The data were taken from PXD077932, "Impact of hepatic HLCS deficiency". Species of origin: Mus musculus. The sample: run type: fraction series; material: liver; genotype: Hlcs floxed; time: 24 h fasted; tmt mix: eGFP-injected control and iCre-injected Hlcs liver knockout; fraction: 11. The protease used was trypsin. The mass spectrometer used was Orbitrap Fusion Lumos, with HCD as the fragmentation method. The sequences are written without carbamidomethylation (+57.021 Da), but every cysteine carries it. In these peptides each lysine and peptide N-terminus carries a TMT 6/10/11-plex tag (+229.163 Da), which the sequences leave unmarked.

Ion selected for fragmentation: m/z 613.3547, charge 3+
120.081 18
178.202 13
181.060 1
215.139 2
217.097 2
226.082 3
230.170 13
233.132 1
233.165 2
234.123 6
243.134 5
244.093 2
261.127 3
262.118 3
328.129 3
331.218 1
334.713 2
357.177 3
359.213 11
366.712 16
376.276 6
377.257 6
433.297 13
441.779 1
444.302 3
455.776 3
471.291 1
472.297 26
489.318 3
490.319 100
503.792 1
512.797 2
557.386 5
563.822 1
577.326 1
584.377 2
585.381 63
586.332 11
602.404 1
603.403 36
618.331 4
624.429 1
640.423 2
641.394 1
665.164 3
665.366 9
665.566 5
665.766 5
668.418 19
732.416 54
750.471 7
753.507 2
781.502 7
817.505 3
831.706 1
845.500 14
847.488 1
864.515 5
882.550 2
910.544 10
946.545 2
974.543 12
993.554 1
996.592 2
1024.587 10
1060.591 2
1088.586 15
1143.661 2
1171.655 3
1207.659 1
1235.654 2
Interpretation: ELLM[+15.9949]LENFIGGK
Est. probability: 0.99
Modified residues: oxidation on M4 | Monoisotopic mass: 1837.0425 Da | Error: -0.1 ppm | Bond coverage: 11 of 11 | Protein match: 2-aminomuconic semialdehyde dehydrogenase (Aldh8a1, Q8BH00) | Organism: Mus musculus | Neutral mass: 1837.042 Da | Order not shown by the fragments: none
Annotated peaks:
* 120.081 = immonium F
* 215.139 = internal-LE-CO
* 226.082 = internal-EN-H2O
* 230.170 = cleaved tag
* 233.132 = internal-LM[+15.9949]-CO
* 234.123 = internal-NF-CO
* 243.134 = internal-LE
* 244.093 = internal-EN
* 261.127 = internal-LM[+15.9949]
* 262.118 = internal-NF
* 331.218 = a1
* 357.177 = internal-LEN
* 359.213 = b1
* 376.276 = y1
* 433.297 = y2
* 444.302 = a2
* 472.297 = b2
* 490.319 = y3
* 557.386 = a3
* 585.381 = b3
* 603.403 = y4
* 618.331 = y9-H2O²⁺
* 668.418 = b4-CH4SO
* 732.416 = b4
* 750.471 = y5
* 781.502 = b5-CH4SO
* 817.505 = a5
* 845.500 = b5
* 847.488 = y6-NH3
* 864.515 = y6
* 910.544 = b6-CH4SO
* 946.545 = a6
* 974.543 = b6
* 993.554 = y7
* 1024.587 = b7-CH4SO
* 1060.591 = a7
* 1088.586 = b7
* 1171.655 = b8-CH4SO
* 1207.659 = a8
* 1235.654 = b8